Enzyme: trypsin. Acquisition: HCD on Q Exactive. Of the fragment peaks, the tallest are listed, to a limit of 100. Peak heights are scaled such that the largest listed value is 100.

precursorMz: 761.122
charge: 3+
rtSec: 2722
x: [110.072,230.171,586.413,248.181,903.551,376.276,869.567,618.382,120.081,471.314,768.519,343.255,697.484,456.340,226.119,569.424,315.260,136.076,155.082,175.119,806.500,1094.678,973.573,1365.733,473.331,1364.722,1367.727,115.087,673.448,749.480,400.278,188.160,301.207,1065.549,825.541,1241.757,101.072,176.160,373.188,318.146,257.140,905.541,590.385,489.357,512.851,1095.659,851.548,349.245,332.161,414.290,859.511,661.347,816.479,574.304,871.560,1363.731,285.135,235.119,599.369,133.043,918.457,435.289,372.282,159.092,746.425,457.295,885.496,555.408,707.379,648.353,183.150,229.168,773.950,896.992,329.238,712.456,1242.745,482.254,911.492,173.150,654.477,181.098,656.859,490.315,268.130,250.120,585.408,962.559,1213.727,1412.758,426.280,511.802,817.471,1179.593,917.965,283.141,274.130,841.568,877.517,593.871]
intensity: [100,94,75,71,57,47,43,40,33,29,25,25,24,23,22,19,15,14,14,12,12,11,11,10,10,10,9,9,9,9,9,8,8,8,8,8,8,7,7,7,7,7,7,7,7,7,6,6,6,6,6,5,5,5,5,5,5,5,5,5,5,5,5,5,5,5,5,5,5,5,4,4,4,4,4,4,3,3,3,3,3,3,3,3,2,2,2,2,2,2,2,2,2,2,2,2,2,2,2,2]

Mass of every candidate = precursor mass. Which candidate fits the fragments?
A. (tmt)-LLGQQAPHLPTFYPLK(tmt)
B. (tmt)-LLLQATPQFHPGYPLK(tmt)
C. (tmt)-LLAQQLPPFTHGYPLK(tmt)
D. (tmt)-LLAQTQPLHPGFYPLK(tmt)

Answer: B ((tmt)-LLLQATPQFHPGYPLK(tmt)). Ion matches (b and y): 7 for A, 14 for B, 8 for C and 8 for D.

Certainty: very strong
Fragment assignments: imm(H) = 110.072, tag ion = 230.171, y(3) = 586.413, y(6) = 903.551, y(1) = 376.276, b(6) = 869.567, imm(F) = 120.081, b(5) = 768.519, b(1) = 343.255, b(4) = 697.484, b(2) = 456.340, int PQ = 226.119, b(3) = 569.424, a(1) = 315.260, imm(Y) = 136.076, int PG = 155.082, y(5) = 806.500, b(8) = 1094.678, y(4) = 749.480, b(9) = 1241.757, imm(Q) = 101.072, int PQF = 373.188, int PGY = 318.146, int FH-CO = 257.140, y(2) = 489.357, int FH = 285.135, int HP = 235.119, a(6) = 841.568